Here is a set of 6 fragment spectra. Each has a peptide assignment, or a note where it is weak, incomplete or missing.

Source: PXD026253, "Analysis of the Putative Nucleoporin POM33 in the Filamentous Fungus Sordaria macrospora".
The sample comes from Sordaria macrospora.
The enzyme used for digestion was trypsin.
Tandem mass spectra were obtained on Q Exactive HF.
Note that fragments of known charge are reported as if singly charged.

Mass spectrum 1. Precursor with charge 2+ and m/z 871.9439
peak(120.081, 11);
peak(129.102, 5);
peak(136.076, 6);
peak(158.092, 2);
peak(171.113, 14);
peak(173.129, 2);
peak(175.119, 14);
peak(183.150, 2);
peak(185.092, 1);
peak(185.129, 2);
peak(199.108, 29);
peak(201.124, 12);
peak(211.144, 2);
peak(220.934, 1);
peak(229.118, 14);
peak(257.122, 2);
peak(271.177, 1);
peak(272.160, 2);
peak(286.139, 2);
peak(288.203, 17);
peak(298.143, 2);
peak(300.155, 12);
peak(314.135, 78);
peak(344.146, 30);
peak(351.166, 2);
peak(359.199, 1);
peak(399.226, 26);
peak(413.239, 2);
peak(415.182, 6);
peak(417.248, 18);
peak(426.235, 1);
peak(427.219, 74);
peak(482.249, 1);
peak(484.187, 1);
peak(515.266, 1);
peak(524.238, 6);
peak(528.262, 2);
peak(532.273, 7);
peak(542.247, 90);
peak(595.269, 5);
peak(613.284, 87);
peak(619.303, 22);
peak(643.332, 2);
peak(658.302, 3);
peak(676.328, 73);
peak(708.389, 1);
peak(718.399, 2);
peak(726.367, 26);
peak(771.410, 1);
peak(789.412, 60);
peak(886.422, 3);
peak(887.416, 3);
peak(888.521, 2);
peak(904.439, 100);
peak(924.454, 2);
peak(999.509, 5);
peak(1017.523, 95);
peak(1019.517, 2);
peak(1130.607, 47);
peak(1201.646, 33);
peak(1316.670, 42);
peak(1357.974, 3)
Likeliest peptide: (fo)-GIDLDALLDLGSDELR - strong
Protein's organism: Sordaria macrospora
Order not shown by the fragments: G1-I2
Fragment annotation:
peak(120.081, 11) ?;
peak(129.102, 5) ?;
peak(136.076, 6) ?;
peak(158.092, 2) y1-NH3;
peak(171.113, 14) a2;
peak(173.129, 2) ?;
peak(175.119, 14) y1;
peak(183.150, 2) ?;
peak(185.092, 1) ?;
peak(185.129, 2) AL internal;
peak(199.108, 29) b2;
peak(201.124, 12) ID-CO internal;
peak(211.144, 2) ?;
peak(220.934, 1) ?;
peak(229.118, 14) ID internal;
peak(257.122, 2) ?;
peak(271.177, 1) y2-NH3;
peak(272.160, 2) ?;
peak(286.139, 2) a3;
peak(288.203, 17) y2;
peak(298.143, 2) ?;
peak(300.155, 12) LDA internal;
peak(314.135, 78) b3;
peak(344.146, 30) DLD internal;
peak(351.166, 2) ?;
peak(359.199, 1) ?;
peak(399.226, 26) a4;
peak(413.239, 2) LDAL internal;
peak(415.182, 6) DLDA internal;
peak(417.248, 18) y3;
peak(426.235, 1) ?;
peak(427.219, 74) b4;
peak(482.249, 1) ?;
peak(484.187, 1) ?;
peak(515.266, 1) ?;
peak(524.238, 6) b5-H2O;
peak(528.262, 2) ?;
peak(532.273, 7) y4;
peak(542.247, 90) b5;
peak(595.269, 5) b6-H2O;
peak(613.284, 87) b6;
peak(619.303, 22) y5;
peak(643.332, 2) ?;
peak(658.302, 3) ?;
peak(676.328, 73) y6;
peak(708.389, 1) ?;
peak(718.399, 2) ?;
peak(726.367, 26) b7;
peak(771.410, 1) ?;
peak(789.412, 60) y7;
peak(886.422, 3) y8-H2O;
peak(887.416, 3) y8-NH3;
peak(888.521, 2) ?;
peak(904.439, 100) y8;
peak(924.454, 2) ?;
peak(999.509, 5) y9-H2O;
peak(1017.523, 95) y9;
peak(1019.517, 2) ?;
peak(1130.607, 47) y10;
peak(1201.646, 33) y11;
peak(1316.670, 42) y12;
peak(1357.974, 3) ?

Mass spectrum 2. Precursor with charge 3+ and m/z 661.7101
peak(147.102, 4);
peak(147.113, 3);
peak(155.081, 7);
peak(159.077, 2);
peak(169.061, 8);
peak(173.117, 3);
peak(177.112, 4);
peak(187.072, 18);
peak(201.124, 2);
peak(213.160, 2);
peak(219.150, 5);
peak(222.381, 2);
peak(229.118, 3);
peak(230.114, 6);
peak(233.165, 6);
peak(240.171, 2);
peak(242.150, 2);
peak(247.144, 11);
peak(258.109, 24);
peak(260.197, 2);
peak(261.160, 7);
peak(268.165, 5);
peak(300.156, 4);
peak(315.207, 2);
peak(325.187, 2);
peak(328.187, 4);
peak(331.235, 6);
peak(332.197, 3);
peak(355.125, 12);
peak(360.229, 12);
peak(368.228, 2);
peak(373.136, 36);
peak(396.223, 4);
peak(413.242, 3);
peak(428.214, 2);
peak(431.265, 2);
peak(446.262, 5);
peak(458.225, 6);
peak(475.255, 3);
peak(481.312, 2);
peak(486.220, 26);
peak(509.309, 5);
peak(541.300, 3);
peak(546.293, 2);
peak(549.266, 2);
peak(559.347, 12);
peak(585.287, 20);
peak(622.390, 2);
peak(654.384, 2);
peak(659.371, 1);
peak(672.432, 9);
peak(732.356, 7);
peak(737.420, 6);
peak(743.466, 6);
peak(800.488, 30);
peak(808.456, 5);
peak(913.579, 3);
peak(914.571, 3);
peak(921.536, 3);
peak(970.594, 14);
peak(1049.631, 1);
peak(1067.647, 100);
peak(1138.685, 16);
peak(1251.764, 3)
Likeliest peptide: (fo)-SAADIVFLAPGLGAIIDALK - strong
Protein's organism: Sordaria macrospora
Order not shown by the fragments: S1-A2
Fragment annotation:
peak(147.102, 4) ?;
peak(147.113, 3) y1;
peak(155.081, 7) PG internal;
peak(159.077, 2) a2;
peak(169.061, 8) b2-H2O;
peak(173.117, 3) ?;
peak(177.112, 4) ?;
peak(187.072, 18) b2;
peak(201.124, 2) DI-CO internal;
peak(213.160, 2) IV internal;
peak(219.150, 5) VF-CO internal;
peak(222.381, 2) ?;
peak(229.118, 3) DI internal;
peak(230.114, 6) a3;
peak(233.165, 6) FL-CO internal;
peak(240.171, 2) ?;
peak(242.150, 2) LGA internal;
peak(247.144, 11) VF internal;
peak(258.109, 24) b3;
peak(260.197, 2) y2;
peak(261.160, 7) FL internal;
peak(268.165, 5) PGL internal;
peak(300.156, 4) ADI internal;
peak(315.207, 2) ?;
peak(325.187, 2) PGLG internal;
peak(328.187, 4) DIV internal;
peak(331.235, 6) y3;
peak(332.197, 3) FLA internal;
peak(355.125, 12) b4-H2O;
peak(360.229, 12) IVF internal;
peak(368.228, 2) ?;
peak(373.136, 36) b4;
peak(396.223, 4) PGLGA internal;
peak(413.242, 3) AIID internal;
peak(428.214, 2) ?;
peak(431.265, 2) VFLA internal;
peak(446.262, 5) y4;
peak(458.225, 6) a5;
peak(475.255, 3) DIVF internal;
peak(481.312, 2) ?;
peak(486.220, 26) b5;
peak(509.309, 5) PGLGAI internal;
peak(541.300, 3) ?;
peak(546.293, 2) ?;
peak(549.266, 2) ?;
peak(559.347, 12) y5;
peak(585.287, 20) b6;
peak(622.390, 2) ?;
peak(654.384, 2) ?;
peak(659.371, 1) ?;
peak(672.432, 9) y6;
peak(732.356, 7) b7;
peak(737.420, 6) ?;
peak(743.466, 6) y7;
peak(800.488, 30) y8;
peak(808.456, 5) ?;
peak(913.579, 3) y9;
peak(914.571, 3) ?;
peak(921.536, 3) ?;
peak(970.594, 14) y10;
peak(1049.631, 1) y11-H2O;
peak(1067.647, 100) y11;
peak(1138.685, 16) y12;
peak(1251.764, 3) y13

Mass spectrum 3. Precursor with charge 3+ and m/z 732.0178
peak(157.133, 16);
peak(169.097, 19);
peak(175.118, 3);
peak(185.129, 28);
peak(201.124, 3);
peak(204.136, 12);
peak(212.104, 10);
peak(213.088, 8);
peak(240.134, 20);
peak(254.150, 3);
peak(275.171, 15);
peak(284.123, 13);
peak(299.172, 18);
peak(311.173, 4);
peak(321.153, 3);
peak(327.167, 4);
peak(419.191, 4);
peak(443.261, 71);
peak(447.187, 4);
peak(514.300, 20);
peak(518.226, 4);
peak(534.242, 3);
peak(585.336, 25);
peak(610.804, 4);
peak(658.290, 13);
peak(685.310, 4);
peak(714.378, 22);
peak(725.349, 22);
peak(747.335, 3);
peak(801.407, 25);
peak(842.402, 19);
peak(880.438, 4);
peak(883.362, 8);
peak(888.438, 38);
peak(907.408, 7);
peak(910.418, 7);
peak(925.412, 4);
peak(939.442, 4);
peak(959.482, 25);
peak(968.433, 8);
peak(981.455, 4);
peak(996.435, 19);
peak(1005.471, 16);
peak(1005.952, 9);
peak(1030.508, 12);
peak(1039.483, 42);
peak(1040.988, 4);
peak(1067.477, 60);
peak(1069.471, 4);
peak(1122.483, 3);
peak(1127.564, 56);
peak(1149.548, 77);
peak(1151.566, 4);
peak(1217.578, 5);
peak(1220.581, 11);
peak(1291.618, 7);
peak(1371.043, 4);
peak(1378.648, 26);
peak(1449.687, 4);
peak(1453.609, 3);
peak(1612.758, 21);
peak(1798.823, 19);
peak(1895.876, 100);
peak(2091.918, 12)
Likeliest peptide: no peptide assigned

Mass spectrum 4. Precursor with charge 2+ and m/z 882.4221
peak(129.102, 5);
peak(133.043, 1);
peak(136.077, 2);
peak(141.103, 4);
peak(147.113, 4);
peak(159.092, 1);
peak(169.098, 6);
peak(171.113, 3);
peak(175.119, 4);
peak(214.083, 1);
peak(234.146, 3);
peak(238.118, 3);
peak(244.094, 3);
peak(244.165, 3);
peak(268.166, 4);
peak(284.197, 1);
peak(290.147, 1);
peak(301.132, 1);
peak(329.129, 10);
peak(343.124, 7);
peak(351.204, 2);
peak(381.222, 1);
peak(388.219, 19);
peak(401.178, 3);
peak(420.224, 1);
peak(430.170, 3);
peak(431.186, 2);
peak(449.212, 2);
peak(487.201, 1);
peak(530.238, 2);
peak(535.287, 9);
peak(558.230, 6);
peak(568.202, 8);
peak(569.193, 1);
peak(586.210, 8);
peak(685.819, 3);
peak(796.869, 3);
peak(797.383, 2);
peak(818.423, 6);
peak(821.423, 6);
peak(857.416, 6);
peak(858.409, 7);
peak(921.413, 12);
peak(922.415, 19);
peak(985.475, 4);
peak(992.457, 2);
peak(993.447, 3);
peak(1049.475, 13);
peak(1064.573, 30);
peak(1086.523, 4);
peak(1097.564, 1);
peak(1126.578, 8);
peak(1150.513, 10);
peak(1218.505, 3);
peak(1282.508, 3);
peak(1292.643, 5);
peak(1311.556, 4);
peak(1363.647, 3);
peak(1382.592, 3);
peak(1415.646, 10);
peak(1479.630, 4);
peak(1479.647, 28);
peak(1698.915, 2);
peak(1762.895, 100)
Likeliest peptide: IGLPAC(cam)TGAPAGM(ox)EWSK selected as M+2 - strong
Protein's organism: Sordaria macrospora
Order not shown by the fragments: I1-G2, P4-C6, P10-E14
Fragment annotation:
peak(129.102, 5) y1-H2O;
peak(133.043, 1) immonium C(cam);
peak(136.077, 2) ?;
peak(141.103, 4) ?;
peak(147.113, 4) y1;
peak(159.092, 1) immonium W;
peak(169.098, 6) ?;
peak(171.113, 3) b2;
peak(175.119, 4) ?;
peak(214.083, 1) ?;
peak(234.146, 3) y2;
peak(238.118, 3) ?;
peak(244.094, 3) ?;
peak(244.165, 3) ?;
peak(268.166, 4) ?;
peak(284.197, 1) b3;
peak(290.147, 1) ?;
peak(301.132, 1) ?;
peak(329.129, 10) ?;
peak(343.124, 7) ?;
peak(351.204, 2) ?;
peak(381.222, 1) ?;
peak(388.219, 19) ?;
peak(401.178, 3) ?;
peak(420.224, 1) y3;
peak(430.170, 3) ?;
peak(431.186, 2) ?;
peak(449.212, 2) ?;
peak(487.201, 1) ?;
peak(530.238, 2) ?;
peak(535.287, 9) ?;
peak(558.230, 6) ?;
peak(568.202, 8) ?;
peak(569.193, 1) ?;
peak(586.210, 8) ?;
peak(685.819, 3) ?;
peak(796.869, 3) ?;
peak(797.383, 2) ?;
peak(818.423, 6) ?;
peak(821.423, 6) ?;
peak(857.416, 6) y8-CH4SO;
peak(858.409, 7) ?;
peak(921.413, 12) y8;
peak(922.415, 19) y8 13C;
peak(985.475, 4) y10-CH4SO;
peak(992.457, 2) y9;
peak(993.447, 3) ?;
peak(1049.475, 13) y10;
peak(1064.573, 30) ?;
peak(1086.523, 4) y11-CH4SO;
peak(1097.564, 1) ?;
peak(1126.578, 8) ?;
peak(1150.513, 10) y11;
peak(1218.505, 3) ?;
peak(1282.508, 3) ?;
peak(1292.643, 5) ?;
peak(1311.556, 4) ?;
peak(1363.647, 3) ?;
peak(1382.592, 3) ?;
peak(1415.646, 10) ?;
peak(1479.630, 4) ?;
peak(1479.647, 28) ?;
peak(1698.915, 2) ?;
peak(1762.895, 100) ?

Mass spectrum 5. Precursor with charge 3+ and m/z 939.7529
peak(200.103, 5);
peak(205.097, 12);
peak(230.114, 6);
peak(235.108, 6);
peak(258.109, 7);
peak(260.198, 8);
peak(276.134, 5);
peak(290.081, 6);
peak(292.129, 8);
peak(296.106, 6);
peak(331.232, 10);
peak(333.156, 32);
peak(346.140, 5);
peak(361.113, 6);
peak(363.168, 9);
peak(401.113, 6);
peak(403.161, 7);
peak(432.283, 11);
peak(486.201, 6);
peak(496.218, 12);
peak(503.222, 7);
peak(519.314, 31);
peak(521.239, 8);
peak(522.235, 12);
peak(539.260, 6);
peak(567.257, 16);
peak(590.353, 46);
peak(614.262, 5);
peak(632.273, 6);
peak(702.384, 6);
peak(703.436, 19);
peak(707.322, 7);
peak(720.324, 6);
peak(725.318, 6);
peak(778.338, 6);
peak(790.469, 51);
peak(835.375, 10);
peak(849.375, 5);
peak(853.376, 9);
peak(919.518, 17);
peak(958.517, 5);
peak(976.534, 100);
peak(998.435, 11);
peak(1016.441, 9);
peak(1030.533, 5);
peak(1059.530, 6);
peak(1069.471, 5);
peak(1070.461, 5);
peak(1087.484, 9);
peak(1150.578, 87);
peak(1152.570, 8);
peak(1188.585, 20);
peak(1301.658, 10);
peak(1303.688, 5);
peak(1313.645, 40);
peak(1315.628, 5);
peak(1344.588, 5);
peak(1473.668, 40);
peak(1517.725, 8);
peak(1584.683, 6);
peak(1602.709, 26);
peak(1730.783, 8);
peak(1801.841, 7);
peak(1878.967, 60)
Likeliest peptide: GFQYAGTQYAQEC(cam)YC(pam)GESIASTALK - strong
Protein's organism: Sordaria macrospora
Order not shown by the fragments: G1-F2, G6-T7, L24-K25
Fragment annotation:
peak(200.103, 5) AQ internal;
peak(205.097, 12) b2;
peak(230.114, 6) TQ internal;
peak(235.108, 6) YA internal;
peak(258.109, 7) QE internal;
peak(260.198, 8) y2;
peak(276.134, 5) FQ internal;
peak(290.081, 6) EC(cam) internal;
peak(292.129, 8) QY internal;
peak(296.106, 6) ?;
peak(331.232, 10) y3;
peak(333.156, 32) b3;
peak(346.140, 5) ?;
peak(361.113, 6) ?;
peak(363.168, 9) QYA internal;
peak(401.113, 6) ?;
peak(403.161, 7) ?;
peak(432.283, 11) y4;
peak(486.201, 6) ?;
peak(496.218, 12) b4;
peak(503.222, 7) ?;
peak(519.314, 31) y5;
peak(521.239, 8) ?;
peak(522.235, 12) ?;
peak(539.260, 6) a5;
peak(567.257, 16) b5;
peak(590.353, 46) y6;
peak(614.262, 5) ?;
peak(632.273, 6) ?;
peak(702.384, 6) ?;
peak(703.436, 19) y7;
peak(707.322, 7) b7-H2O;
peak(720.324, 6) ?;
peak(725.318, 6) b7;
peak(778.338, 6) ?;
peak(790.469, 51) y8;
peak(835.375, 10) b8-H2O;
peak(849.375, 5) ?;
peak(853.376, 9) b8;
peak(919.518, 17) y9;
peak(958.517, 5) y10-H2O;
peak(976.534, 100) y10;
peak(998.435, 11) b9-H2O;
peak(1016.441, 9) b9;
peak(1030.533, 5) ?;
peak(1059.530, 6) ?;
peak(1069.471, 5) b10-H2O;
peak(1070.461, 5) b10-NH3;
peak(1087.484, 9) b10;
peak(1150.578, 87) y11;
peak(1152.570, 8) ?;
peak(1188.585, 20) ?;
peak(1301.658, 10) ?;
peak(1303.688, 5) ?;
peak(1313.645, 40) y12;
peak(1315.628, 5) ?;
peak(1344.588, 5) b12;
peak(1473.668, 40) y13;
peak(1517.725, 8) ?;
peak(1584.683, 6) y14-H2O;
peak(1602.709, 26) y14;
peak(1730.783, 8) y15;
peak(1801.841, 7) ?;
peak(1878.967, 60) ?

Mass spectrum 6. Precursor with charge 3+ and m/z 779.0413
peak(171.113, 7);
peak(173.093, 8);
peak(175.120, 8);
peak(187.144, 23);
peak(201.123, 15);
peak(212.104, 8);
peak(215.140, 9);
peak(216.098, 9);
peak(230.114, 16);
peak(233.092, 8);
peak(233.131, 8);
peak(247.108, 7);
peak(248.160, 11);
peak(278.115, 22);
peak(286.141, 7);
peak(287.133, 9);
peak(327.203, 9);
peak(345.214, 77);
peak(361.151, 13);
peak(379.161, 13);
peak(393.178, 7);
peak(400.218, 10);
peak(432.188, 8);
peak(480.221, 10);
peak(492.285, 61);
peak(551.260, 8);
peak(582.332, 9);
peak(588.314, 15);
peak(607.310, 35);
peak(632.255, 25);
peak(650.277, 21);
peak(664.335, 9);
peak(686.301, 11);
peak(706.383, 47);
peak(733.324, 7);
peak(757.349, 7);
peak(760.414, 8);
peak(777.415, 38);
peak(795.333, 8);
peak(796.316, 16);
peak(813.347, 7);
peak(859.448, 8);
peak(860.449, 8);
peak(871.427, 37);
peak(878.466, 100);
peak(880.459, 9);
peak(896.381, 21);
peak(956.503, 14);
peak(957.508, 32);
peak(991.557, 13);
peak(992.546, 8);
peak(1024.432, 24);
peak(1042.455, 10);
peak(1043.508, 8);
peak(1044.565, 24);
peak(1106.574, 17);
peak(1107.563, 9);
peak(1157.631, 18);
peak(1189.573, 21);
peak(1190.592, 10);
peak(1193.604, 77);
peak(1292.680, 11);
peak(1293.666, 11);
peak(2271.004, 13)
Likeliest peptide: YNTAAEYTQVSDITAVDFPTK selected as M+1 - very strong
Protein's organism: Sordaria macrospora
Order not shown by the fragments: Y1-N2, A4-E6, T8-Q9, T20-K21
Fragment annotation:
peak(171.113, 7) AV internal;
peak(173.093, 8) TA internal;
peak(175.120, 8) ?;
peak(187.144, 23) IT-CO internal;
peak(201.123, 15) ?;
peak(212.104, 8) TQ-H2O internal;
peak(215.140, 9) IT internal;
peak(216.098, 9) NT internal;
peak(230.114, 16) TQ internal;
peak(233.092, 8) ?;
peak(233.131, 8) ?;
peak(247.108, 7) ?;
peak(248.160, 11) y2;
peak(278.115, 22) b2;
peak(286.141, 7) AVD internal;
peak(287.133, 9) ?;
peak(327.203, 9) y3-H2O;
peak(345.214, 77) y3;
peak(361.151, 13) b3-H2O;
peak(379.161, 13) b3;
peak(393.178, 7) YTQ internal;
peak(400.218, 10) ?;
peak(432.188, 8) b4-H2O;
peak(480.221, 10) ?;
peak(492.285, 61) y4;
peak(551.260, 8) ?;
peak(582.332, 9) ?;
peak(588.314, 15) ?;
peak(607.310, 35) y5;
peak(632.255, 25) b6-H2O;
peak(650.277, 21) b6;
peak(664.335, 9) ?;
peak(686.301, 11) ?;
peak(706.383, 47) y6;
peak(733.324, 7) ?;
peak(757.349, 7) ?;
peak(760.414, 8) ?;
peak(777.415, 38) y7;
peak(795.333, 8) b7-H2O;
peak(796.316, 16) b7-NH3;
peak(813.347, 7) b7;
peak(859.448, 8) ?;
peak(860.449, 8) y8-H2O;
peak(871.427, 37) ?;
peak(878.466, 100) y8;
peak(880.459, 9) ?;
peak(896.381, 21) b8-H2O;
peak(956.503, 14) ?;
peak(957.508, 32) ?;
peak(991.557, 13) y9;
peak(992.546, 8) ?;
peak(1024.432, 24) b9-H2O;
peak(1042.455, 10) b9;
peak(1043.508, 8) ?;
peak(1044.565, 24) ?;
peak(1106.574, 17) y10;
peak(1107.563, 9) ?;
peak(1157.631, 18) ?;
peak(1189.573, 21) ?;
peak(1190.592, 10) ?;
peak(1193.604, 77) y11;
peak(1292.680, 11) y12;
peak(1293.666, 11) ?;
peak(2271.004, 13) ?